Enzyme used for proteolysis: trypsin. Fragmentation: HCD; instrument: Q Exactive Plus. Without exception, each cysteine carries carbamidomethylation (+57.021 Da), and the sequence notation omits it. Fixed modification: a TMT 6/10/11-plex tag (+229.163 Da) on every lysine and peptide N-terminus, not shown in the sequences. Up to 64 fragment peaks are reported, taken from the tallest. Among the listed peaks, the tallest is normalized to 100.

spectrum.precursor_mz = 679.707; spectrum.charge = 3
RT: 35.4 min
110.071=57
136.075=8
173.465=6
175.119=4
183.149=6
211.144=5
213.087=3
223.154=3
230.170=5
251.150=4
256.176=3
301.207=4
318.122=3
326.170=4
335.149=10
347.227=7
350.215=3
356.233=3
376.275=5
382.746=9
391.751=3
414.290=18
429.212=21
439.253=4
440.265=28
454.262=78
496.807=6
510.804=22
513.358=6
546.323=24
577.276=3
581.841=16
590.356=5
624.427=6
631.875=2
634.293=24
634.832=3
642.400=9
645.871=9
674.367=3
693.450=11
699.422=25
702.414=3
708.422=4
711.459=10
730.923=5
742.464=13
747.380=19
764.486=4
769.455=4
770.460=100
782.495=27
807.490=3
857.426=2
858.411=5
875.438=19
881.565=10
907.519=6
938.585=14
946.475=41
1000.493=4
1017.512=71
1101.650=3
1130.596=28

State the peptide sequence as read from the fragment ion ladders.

From precursor m/z 679.707 and charge 3+, the neutral mass comes to 2036.099 Da.

Here is the y series, read from the C-terminus and starting from water plus a proton (19.018):
y1 175.119: +156.101 = R
y2 335.149: +160.030 = C(+57.02)
y4 577.276: +242.127 = a gap that could be E + L/I
y5 634.293: +57.017 = G
y6 747.380: +113.087 = L/I
y7 875.438: +128.058 = Q
y8 946.475: +71.037 = A
y9 1017.512: +71.037 = A
y10 1130.596: +113.084 = L/I
From the final y ion to the full peptide (MH+): 906.51 = an unresolved gap

b ions, from the N-terminus, starting at a proton (1.007):
b1 301.207: +300.200 = A with the terminal +229.16
b2 414.290: +113.083 = L/I
b3 513.358: +99.068 = V
b4 642.400: +129.042 = E
b5 699.422: +57.022 = G
b6 770.460: +71.038 = A
b7 907.519: +137.059 = H

So far the sequence reads ALVEGAHLAAQLG[gap 242.127]CR, with masses in place of the unread parts. L is written for L/I.

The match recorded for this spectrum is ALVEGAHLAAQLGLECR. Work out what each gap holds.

- LE: calculated 242.127, observed 242.127
The whole peptide comes to 2036.104 Da, against 2036.099 measured.

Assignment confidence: near certain
Peak identities: 110.071 H immonium, 175.119 y1, 223.154 internal HL-CO, 230.170 tag ion, 251.150 internal HL, 301.207 b1, 318.122 y2-NH3, 335.149 y2, 414.290 b2, 454.262 b7²⁺, 510.804 b8²⁺, 513.358 b3, 546.323 b9²⁺, 577.276 y4, 581.841 b10²⁺, 634.293 y5, 642.400 b4, 645.871 b11²⁺, 699.422 b5, 702.414 b12²⁺, 730.923 b13²⁺, 742.464 a6, 747.380 y6, 770.460 b6, 857.426 y7-H2O, 858.411 y7-NH3, 875.438 y7, 907.519 b7, 946.475 y8, 1000.493 y9-NH3, 1017.512 y9, 1130.596 y10